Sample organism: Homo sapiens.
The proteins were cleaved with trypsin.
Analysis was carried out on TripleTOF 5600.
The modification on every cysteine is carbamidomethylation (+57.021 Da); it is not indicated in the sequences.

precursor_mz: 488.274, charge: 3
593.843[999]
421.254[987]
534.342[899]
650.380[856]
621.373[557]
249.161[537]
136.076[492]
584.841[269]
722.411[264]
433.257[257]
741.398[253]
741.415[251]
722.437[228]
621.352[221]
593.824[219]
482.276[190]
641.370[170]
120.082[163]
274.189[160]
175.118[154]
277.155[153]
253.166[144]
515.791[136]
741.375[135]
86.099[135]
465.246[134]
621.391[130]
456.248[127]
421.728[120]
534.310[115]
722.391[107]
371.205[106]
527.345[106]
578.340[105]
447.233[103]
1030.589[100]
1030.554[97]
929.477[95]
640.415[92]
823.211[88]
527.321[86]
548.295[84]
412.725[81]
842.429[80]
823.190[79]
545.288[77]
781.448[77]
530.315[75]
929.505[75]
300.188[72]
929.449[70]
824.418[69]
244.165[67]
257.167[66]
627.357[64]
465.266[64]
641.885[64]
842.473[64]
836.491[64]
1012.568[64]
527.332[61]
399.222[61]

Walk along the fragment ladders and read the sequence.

Precursor at m/z 488.274 and 3+, hence neutral mass 1461.800 Da.

For the y series, read from the C-terminus and start from water plus a proton (19.018):
y1 175.118: +156.100 = R
y2 274.189: +99.071 = V
y3 421.254: +147.065 = F
y4 534.342: +113.088 = L/I
y5 621.373: +87.031 = S
y6 722.411: +101.038 = T
y 1030.554: +308.143 = a stretch that the mass alone does not identify
The whole peptide (MH+) lies 432.25 above the last y ion, matching a stretch that the mass alone does not identify

The b ions, taken from the N-terminus, build up from a proton (1.007):
b2 277.155: +276.148 = perhaps L/I + Y (order unknown)
b3 433.257: +156.102 = R
b4 530.315: +97.058 = P
b5 627.357: +97.042 = P
b6 741.398: +114.041 = N
b8 929.477: +188.079 = perhaps G + M, or S + T (order unknown)

That gives (276.148 Da)RPPNTSLFVR; these steps do not settle the rest. L is written for L/I.

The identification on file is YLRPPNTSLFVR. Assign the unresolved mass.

The gap of 276.148 is YL, calculated 276.147.
The peptide's calculated mass is 1461.809 Da.

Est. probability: 0.99
Peak annotations:
immonium L/I 86.099
immonium F 120.082
immonium Y 136.076
y1 175.118
a2 249.161
y2 274.189
b2 277.155
b6 2+ 371.205
b7-H2O 2+ 412.725
y3 421.254
b7 2+ 421.728
b3 433.257
b8-H2O 2+ 456.248
b8 2+ 465.246
prec-H2O 3+ 482.276
y9 2+ 515.791
b4 530.315
y4 534.342
y10-H2O 2+ 584.841
y10 2+ 593.843
y5 621.373
b5 627.357
y11-H2O 2+ 641.370
y11 2+ 650.380
y6 722.411
b6 741.398
b8 929.477
y9-H2O 1012.568
y9 1030.554